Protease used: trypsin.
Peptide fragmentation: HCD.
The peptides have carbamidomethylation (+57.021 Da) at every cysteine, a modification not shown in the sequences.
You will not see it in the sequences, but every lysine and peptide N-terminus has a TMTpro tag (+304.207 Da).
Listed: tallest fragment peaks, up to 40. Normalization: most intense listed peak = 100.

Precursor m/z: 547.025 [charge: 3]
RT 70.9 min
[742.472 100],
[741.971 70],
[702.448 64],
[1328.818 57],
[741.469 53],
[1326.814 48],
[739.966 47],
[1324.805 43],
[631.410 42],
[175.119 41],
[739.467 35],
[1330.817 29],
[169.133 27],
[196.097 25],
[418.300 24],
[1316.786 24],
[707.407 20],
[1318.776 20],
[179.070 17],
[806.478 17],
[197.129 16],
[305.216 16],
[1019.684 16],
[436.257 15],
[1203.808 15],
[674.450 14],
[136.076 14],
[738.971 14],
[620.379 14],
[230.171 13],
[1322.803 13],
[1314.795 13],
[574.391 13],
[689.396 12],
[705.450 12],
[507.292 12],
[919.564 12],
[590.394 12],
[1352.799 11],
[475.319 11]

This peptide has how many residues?
9 residues long.

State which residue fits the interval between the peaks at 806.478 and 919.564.
The match is leucine or isoleucine (L/I): gap 113.086, residue mass 113.084.

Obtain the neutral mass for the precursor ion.
1638.053 Da, which is the difference m/z − 1.00728 multiplied by 3.

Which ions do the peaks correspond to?
175.119 -> y1+, 305.216 -> tag ion, 436.257 -> b1+, 507.292 -> b2+, 590.394 -> y2-NH3+, 620.379 -> b3+, 689.396 -> b4-H2O+, 707.407 -> b4+, 806.478 -> b5+, 919.564 -> b6+, 1019.684 -> y6+, 1203.808 -> y8+

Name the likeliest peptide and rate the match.
- MALSVLLKR (near certain)

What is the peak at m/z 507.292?
The ion at m/z 507.292 is b2+, corresponding to the first 2 residues (MA), charge 1+.

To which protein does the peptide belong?
Protein MON2 homolog (MON2, Q7Z3U7), residues 1606 to 1614.

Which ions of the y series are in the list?
y1, y6 and y8.

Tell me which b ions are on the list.
b1, b2, b3, b4, b5 and b6.